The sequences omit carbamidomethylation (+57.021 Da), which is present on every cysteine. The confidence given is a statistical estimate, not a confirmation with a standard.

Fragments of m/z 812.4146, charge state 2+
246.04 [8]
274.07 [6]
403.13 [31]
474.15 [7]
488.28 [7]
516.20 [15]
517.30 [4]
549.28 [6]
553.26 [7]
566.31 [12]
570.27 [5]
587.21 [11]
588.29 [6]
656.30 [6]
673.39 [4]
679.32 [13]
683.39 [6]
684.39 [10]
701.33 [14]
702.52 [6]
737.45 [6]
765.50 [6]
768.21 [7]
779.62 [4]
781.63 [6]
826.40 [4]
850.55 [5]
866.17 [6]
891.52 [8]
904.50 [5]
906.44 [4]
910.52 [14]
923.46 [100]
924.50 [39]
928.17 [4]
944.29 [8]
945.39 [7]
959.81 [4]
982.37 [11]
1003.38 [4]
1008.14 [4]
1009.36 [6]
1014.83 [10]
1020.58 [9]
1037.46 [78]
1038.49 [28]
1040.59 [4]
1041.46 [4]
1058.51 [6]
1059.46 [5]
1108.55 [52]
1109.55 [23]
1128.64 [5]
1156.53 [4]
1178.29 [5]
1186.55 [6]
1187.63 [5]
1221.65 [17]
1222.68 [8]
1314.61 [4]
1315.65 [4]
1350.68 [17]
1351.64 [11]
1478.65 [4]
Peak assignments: {"246.04": "a2", "274.07": "b2", "403.13": "b3", "488.28": "a4", "516.20": "b4", "517.30": "b4 M+1", "549.28": "y4-NH3", "566.31": "y4", "570.27": "b5-NH3", "587.21": "b5", "673.39": "a6", "679.32": "y5", "683.39": "b6-H2O", "684.39": "b6-NH3", "701.33": "b6", "702.52": "b6 M+1", "826.40": "y6", "906.44": "y7-NH3", "923.46": "y7", "924.50": "y7 M+1", "945.39": "b8", "1020.58": "y8-NH3", "1037.46": "y8", "1038.49": "y8 M+1", "1040.59": "b9-H2O", "1058.51": "b9", "1059.46": "b9 M+1", "1108.55": "y9", "1109.55": "y9 M+1", "1186.55": "b10", "1187.63": "b10 M+1", "1221.65": "y10", "1222.68": "y10 M+1", "1314.61": "b11", "1350.68": "y11", "1351.64": "y11 M+1"}
Likeliest peptide: CIEIANPFLQQYK [0.99]
Modified residues: only the fixed ones | Formula: C74H114N18O21S | Calculated monoisotopic mass: 1622.8127 Da | Share of listed intensity explained: 77% | Bonds covered: 10 of 12 | Source protein: Mitochondrial processing peptidase (TCDM_08441, V5BGV2) | Species: Trypanosoma cruzi

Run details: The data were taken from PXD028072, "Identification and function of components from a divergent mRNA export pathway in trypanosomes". Sample source (organism): Trypanosoma cruzi Dm28c. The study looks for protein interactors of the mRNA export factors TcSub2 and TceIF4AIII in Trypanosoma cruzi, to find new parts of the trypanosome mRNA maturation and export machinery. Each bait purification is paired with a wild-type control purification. Sample conditions: strain: Dm28c; genotype: wild type. Digestion of the proteins employed trypsin. Mass spectrometer used: LTQ Orbitrap XL ETD. Fragment masses are of low resolution, good to about 0.5 m/z.